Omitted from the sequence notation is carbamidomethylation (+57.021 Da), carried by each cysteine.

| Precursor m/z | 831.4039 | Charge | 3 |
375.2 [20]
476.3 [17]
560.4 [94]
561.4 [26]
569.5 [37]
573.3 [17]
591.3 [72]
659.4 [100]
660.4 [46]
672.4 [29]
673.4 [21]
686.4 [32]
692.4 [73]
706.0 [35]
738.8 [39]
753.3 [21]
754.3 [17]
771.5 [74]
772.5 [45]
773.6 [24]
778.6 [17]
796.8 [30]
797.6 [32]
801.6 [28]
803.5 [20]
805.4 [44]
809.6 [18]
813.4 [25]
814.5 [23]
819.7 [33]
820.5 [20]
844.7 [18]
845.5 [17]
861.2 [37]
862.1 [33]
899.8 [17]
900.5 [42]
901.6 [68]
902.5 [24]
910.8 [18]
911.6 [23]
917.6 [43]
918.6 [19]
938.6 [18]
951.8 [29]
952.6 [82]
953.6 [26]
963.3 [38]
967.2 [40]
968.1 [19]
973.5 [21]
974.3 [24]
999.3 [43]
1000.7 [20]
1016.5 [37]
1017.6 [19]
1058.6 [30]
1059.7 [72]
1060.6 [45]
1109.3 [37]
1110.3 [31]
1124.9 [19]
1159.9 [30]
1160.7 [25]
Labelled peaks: 375.2 -> y(3) | 560.4 -> y(5) | 659.4 -> y(6) | 772.5 -> y(7) | 901.6 -> y(8) | 1016.5 -> y(9) | 672.4 -> b(7) | 771.5 -> b(8) | 900.5 -> b(9) | 1058.6 -> b(11) | 738.8 -> b(15)++ | 861.2 -> b(17)++ | 917.6 -> b(18)++ | 967.2 -> b(19)++ | 1059.7 -> b(21)++ | 1109.3 -> b(22)++ | 1159.9 -> b(23)++ | 796.8 -> b(16)++ or y(15)++ | 561.4 -> y(5) 13C | 660.4 -> y(6) 13C | 773.6 -> y(7) 13C | 902.5 -> y(8) 13C | 1017.6 -> y(9) 13C
Rank 1: VDVGSTLVESAGETMDEIVNAVTR
Match probability: 0.90
Formula: C103H174N28O41S | Precursor error: -8.6 ppm | Bond coverage: 12 of 23 | Precursor neutral mass: 2491.190 Da

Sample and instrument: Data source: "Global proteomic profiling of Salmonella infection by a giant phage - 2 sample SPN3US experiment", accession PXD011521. Proteolysis: trypsin. These spectra were measured on LTQ Orbitrap Velos. Expect fragment mass errors of up to 0.5 m/z.